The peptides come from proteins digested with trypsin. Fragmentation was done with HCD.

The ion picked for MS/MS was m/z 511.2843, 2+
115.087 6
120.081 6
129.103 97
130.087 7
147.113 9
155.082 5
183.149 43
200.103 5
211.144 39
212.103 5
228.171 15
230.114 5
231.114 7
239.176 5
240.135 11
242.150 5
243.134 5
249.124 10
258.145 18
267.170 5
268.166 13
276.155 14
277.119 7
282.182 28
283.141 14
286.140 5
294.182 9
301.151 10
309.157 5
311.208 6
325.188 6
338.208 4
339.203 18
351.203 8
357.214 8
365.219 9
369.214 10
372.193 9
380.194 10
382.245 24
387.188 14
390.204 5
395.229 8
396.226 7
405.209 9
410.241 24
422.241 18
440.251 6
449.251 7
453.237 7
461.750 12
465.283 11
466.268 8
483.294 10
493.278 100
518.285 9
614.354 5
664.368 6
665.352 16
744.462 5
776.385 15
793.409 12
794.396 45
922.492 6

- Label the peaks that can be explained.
  147.113 → y1
276.155 → y2
518.285 → y4
665.352 → y5
794.396 → y6
922.492 → y7
461.750 → y7^2+
228.171 → b2
357.214 → b3
129.103 → y1-H2O
130.087 → y1-NH3
258.145 → y2-H2O
387.188 → y3-H2O
776.385 → y6-H2O
453.237 → y7-NH3^2+
211.144 → b2-NH3
339.203 → b3-H2O
372.193 → int(EFL-H2O)
390.204 → int(EFL)
120.081 → Imm-F

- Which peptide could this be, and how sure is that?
  * VKEFLQ[Deamidated]EK | 99%